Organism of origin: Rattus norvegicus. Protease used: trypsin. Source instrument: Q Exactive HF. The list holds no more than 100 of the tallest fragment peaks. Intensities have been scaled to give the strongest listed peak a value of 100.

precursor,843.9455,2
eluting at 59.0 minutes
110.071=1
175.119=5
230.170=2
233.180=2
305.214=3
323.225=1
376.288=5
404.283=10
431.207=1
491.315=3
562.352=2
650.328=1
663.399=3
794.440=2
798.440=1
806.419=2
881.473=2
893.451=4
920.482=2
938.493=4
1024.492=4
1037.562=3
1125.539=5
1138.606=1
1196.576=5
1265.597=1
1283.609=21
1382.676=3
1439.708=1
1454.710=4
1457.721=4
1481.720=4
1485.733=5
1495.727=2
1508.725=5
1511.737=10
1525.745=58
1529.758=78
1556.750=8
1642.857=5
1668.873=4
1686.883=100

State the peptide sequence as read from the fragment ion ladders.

In neutral form, the 2+ precursor at m/z 843.9455 has a mass of 1685.876 Da.

The y ions, taken from the C-terminus, build up from water plus a proton (19.018):
y1 175.119: +156.101 = R
y? 650.328: +475.209 = a stretch of undetermined residues
y? 806.419: +156.091 = a gap that fits R, or G + V (order open)
y? 893.451: +87.032 = S
y? 1024.492: +131.041 = M
y? 1125.539: +101.047 = T
y? 1196.576: +71.037 = A
y? 1283.609: +87.033 = S
Delta mass, final y ion to intact peptide (MH+): 403.27 = V with the terminal +304.21

Stepping through the b ions from the N-terminus, beginning from a proton (1.007):
b1 404.283: +403.276 = V with the terminal +304.21
b2 491.315: +87.032 = S
b3 562.352: +71.037 = A
b4 663.399: +101.047 = T
b5 794.440: +131.041 = M
b6 881.473: +87.033 = S
b7 938.493: +57.020 = G
b8 1037.562: +99.069 = V
b9 1138.606: +101.044 = T

The complement of y 175.119 lies 374.17 from b 1138.606: a stretch of undetermined residues

That gives [+304.2071]-VSATMSGVT{374.17}R; these steps do not settle the rest.

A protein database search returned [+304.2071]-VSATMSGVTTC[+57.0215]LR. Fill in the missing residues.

TC[+57.0215]L accounts for the 374.17 gap (calc. 374.162).
Peptide mass: 1685.877 Da (calculated).

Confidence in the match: 99%
Fragment annotation:
175.119 y(1)
305.214 cleaved tag
376.288 a(1)
404.283 b(1)
431.207 y(3)-NH3
491.315 b(2)
562.352 b(3)
650.328 y(5)
663.399 b(4)
794.440 b(5)
806.419 y(7)
881.473 b(6)
893.451 y(8)
920.482 b(7)-H2O
938.493 b(7)
1024.492 y(9)
1037.562 b(8)
1125.539 y(10)
1138.606 b(9)
1196.576 y(11)
1265.597 y(12)-H2O
1283.609 y(12)
1686.883 precursor